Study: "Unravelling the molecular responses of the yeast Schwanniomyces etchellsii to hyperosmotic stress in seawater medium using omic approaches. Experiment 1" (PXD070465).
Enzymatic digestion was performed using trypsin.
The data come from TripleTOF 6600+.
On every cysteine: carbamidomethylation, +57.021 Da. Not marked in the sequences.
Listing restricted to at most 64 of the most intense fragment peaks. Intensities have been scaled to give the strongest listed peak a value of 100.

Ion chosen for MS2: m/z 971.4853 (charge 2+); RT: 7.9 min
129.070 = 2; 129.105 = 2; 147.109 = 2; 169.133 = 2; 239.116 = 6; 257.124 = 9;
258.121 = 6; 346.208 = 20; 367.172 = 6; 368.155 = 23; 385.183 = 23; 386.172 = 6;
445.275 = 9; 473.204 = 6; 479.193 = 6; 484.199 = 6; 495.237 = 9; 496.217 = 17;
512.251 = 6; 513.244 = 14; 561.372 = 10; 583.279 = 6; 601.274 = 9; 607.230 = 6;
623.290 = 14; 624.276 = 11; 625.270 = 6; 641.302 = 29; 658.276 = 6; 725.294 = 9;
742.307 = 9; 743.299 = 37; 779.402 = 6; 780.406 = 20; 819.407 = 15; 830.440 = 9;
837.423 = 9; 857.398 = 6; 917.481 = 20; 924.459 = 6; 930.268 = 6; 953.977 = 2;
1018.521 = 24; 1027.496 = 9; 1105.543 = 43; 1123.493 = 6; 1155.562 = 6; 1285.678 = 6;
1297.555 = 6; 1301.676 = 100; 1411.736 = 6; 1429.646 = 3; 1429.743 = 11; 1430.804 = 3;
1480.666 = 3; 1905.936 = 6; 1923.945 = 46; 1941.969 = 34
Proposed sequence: QQQQQPVSTSEGQAVAQK, almost certain
Elemental formula: C79H132N26O31; Monoisotopic mass: 1940.9552 Da; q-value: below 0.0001
Marked peaks:
- 239.12: b2-H2O
- 257.12: b2
- 346.21: y3
- 367.17: b3-H2O
- 368.16: b3-NH3
- 385.18: b3
- 445.28: y4
- 495.24: b4-H2O
- 496.22: b4-NH3
- 513.24: b4
- 623.29: b5-H2O
- 624.28: b5-NH3
- 641.30: b5
- 779.40: y15++
- 819.41: b7-H2O
- 830.44: y8
- 837.42: b7
- 917.48: y9
- 924.46: b8
- 1018.52: y10
- 1105.54: y11
- 1301.68: y13
- 1411.74: y14-H2O
- 1429.74: y14
- 1480.67: b14-NH3
- 1941.97: parent